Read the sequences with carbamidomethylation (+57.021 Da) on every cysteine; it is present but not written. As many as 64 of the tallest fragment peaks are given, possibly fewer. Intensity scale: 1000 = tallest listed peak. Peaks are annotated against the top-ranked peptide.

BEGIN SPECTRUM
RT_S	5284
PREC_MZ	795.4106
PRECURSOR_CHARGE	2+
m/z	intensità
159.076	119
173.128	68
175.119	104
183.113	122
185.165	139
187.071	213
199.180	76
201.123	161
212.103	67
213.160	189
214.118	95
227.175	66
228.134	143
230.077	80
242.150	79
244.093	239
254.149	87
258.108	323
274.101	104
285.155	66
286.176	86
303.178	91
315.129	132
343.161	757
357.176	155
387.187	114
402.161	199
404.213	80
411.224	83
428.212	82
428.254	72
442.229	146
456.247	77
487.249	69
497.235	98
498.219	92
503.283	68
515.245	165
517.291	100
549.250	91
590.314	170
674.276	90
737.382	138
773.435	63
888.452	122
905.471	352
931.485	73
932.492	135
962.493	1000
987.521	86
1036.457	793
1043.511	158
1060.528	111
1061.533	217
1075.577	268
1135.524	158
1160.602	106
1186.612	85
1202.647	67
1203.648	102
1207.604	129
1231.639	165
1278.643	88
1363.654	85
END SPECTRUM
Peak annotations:
* 173.128 = a2
* 183.113 = b2-H2O
* 201.123 = b2
* 254.149 = b3-H2O
* 274.101 = int(SAD)
* 315.129 = int(ADQ)
* 357.176 = int(DQI)
* 387.187 = b4
* 402.161 = int(SADQ)
* 428.212 = int(ADQI)
* 487.249 = a5
* 497.235 = b5-H2O
* 498.219 = b5-NH3
* 503.283 = y4
* 515.245 = b5
* 590.314 = y5
* 737.382 = y6
* 888.452 = y8-NH3
* 905.471 = y8
* 962.493 = y9
* 1075.577 = y10
* 1186.612 = y11-NH3
Top hit: ISADQIGPAFSDQIK
How sure: 99%
Formula: C70H112N18O24
Monoisotopic mass: 1588.8097 Da
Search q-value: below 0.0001
Source protein: ABC transporter, transmembrane ATP-binding protein, putative (SPO0574, Q5LVX1)
Position in protein: 698-712

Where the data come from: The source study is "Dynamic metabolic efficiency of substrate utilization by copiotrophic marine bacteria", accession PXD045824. The study's record names Alteromonas macleodii and Ruegeria pomeroyi DSS-3. Conditions of this sample: strain: DSS-3; material: cells; medium: glucose + acetate. Digestion was done with trypsin. These spectra were measured on Orbitrap Fusion.